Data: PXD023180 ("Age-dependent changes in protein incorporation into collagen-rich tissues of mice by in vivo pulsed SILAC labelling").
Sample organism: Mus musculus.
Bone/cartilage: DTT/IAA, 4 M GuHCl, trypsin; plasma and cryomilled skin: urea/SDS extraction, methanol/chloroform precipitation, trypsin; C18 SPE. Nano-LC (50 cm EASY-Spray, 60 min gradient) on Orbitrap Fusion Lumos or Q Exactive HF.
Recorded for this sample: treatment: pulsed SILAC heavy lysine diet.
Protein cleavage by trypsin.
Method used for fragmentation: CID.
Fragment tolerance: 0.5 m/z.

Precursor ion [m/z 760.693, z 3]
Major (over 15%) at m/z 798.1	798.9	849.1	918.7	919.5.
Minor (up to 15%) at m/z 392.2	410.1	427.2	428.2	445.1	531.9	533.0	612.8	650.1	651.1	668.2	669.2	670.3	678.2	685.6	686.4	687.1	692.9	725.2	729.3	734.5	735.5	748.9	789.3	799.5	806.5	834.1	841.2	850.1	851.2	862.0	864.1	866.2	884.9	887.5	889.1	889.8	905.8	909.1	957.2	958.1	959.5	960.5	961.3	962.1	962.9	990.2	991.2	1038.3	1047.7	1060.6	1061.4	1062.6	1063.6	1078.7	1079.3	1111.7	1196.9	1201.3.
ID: GENGSP[Oxidation]GAPGAP[Oxidation]GHPGPP[Oxidation]GPVGPSGK
Posterior probability: 35%
Runners-up: GENGSP[Oxidation]GAPGAPGHP[Oxidation]GPP[Oxidation]GPVGPSGK (confidence 15%); GENGSP[Oxidation]GAPGAP[Oxidation]GHP[Oxidation]GPPGPVGPSGK (confidence 10%)
These differ only in where the modification sits.
Observed mass: 2279.057 Da
Peak assignments for the leading candidate:
ion	m/z
y21 2+ or b21 2+	918.7
y18 2+	798.1
y23 2+	990.2
y15 2+	685.6
b8-NH3	669.2
b8-H2O	668.2
y22 2+	962.1
b8-NH3 iso1	670.3
y20 2+	862.0
y24 2+	1047.7